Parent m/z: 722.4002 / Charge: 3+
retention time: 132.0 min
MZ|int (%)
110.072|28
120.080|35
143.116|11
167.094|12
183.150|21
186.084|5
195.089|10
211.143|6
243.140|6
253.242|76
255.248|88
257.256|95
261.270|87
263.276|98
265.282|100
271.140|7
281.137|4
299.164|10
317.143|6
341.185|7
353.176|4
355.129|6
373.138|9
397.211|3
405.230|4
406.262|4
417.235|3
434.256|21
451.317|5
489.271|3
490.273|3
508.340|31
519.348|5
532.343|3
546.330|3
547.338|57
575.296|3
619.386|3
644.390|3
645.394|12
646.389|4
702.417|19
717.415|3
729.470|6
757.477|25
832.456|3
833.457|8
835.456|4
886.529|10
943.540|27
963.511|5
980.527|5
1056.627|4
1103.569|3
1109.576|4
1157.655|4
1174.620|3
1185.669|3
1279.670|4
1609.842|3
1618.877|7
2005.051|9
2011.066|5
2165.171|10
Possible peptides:
  [TMTpro]-EIPIEGLEFMGHGK[TMTpro]: 99%
Modified residues: a TMTpro tag on the N-terminus and a TMTpro tag on K14 | Precursor error: -2.8 ppm | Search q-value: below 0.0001 | Source protein: TP53-regulated inhibitor of apoptosis 1 (Triap1, A0A061I7N4) | Measured neutral mass: 2164.179 Da
Fragment ions: 451.32 -> y1; 508.34 -> y2; 645.39 -> y3; 702.42 -> y4; 833.46 -> y5; 417.24 -> y5++; 980.53 -> y6; 1109.58 -> y7; 1279.67 -> y9; 1618.88 -> y12; 434.26 -> b1; 547.34 -> b2; 644.39 -> b3; 757.48 -> b4; 886.53 -> b5; 943.54 -> b6; 1056.63 -> b7; 1185.67 -> b8; 963.51 -> y6-NH3; 406.26 -> a1; 519.35 -> a2; 110.07 -> imm(H); 120.08 -> imm(F)

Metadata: The analysed material came from Cricetulus griseus. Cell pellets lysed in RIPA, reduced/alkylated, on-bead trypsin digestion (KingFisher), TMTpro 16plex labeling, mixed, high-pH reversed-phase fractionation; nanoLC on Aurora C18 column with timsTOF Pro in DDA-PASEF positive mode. Recorded for this sample: run type: fraction series; strain: CHO-K1 GS; material: cells; extract: tryptic peptides, high pH reversed-phase fraction; fraction: fraction 3. The protease here was trypsin. Run on timsTOF Pro.